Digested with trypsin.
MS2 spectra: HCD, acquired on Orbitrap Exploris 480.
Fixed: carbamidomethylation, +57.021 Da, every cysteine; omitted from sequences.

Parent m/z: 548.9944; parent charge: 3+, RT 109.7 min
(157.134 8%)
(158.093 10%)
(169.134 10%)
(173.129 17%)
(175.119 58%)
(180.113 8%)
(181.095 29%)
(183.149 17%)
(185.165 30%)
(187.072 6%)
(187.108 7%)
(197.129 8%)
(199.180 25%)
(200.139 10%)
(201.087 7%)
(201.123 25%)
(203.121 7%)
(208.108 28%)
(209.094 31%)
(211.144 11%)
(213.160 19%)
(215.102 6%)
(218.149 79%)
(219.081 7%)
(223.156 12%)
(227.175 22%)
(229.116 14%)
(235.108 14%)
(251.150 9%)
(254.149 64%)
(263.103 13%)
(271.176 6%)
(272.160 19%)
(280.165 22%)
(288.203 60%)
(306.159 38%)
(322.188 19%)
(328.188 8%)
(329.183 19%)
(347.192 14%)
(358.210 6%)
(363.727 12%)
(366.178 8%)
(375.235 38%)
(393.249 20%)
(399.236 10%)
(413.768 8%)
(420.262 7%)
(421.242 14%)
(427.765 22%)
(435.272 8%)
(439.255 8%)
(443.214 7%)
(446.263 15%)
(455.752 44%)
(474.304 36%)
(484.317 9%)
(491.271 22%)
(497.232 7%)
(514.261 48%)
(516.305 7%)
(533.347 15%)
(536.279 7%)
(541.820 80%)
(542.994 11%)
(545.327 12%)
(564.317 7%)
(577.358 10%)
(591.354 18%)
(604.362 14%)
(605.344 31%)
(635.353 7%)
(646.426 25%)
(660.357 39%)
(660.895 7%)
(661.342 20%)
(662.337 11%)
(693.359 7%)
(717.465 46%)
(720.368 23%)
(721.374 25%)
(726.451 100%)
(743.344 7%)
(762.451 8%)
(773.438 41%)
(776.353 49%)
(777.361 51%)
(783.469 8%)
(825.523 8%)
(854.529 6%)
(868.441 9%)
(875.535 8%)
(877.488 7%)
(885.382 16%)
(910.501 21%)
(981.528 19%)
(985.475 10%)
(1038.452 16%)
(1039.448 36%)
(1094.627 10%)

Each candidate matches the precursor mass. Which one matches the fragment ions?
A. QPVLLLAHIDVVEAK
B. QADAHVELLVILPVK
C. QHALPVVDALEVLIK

The answer is A. Number of matched b and y ions: 13 for A, 0 for B and 0 for C.

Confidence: 99%
Fragment annotation:
- y2-H2O, 200.139
- y2-NH3, 201.123
- b2-H2O, 208.108
- b2-NH3, 209.094
- y2, 218.149
- int(LAH), 322.188
- int(IDV), 328.188
- y3-H2O, 329.183
- y3, 347.192
- int(HID), 366.178
- b4-H2O, 420.262
- b4-NH3, 421.242
- b8-H2O²⁺, 427.765
- int(LLAH), 435.272
- int(DVVE), 443.214
- y4, 446.263
- y8²⁺, 455.752
- y9²⁺, 491.271
- b5-H2O, 533.347
- b10-H2O²⁺, 541.820
- precursor-H2O³⁺, 542.994
- y5, 545.327
- b11-H2O²⁺, 591.354
- y11²⁺, 604.362
- b6-H2O, 646.426
- y6, 660.357
- y12²⁺, 660.895
- b7-H2O, 717.465
- y7, 773.438
- b8-H2O, 854.529
- y8, 910.501
- y9, 981.528
- y10, 1094.627
Further peaks fit a co-eluting peptide: RLEDFDFDMVSIR [z=3] - y1 175.119, y2 288.203, y3 375.235, b3 399.236, y4 474.304, b4 514.261, y5 605.344, y6 720.368, b6 776.353, b8 1038.452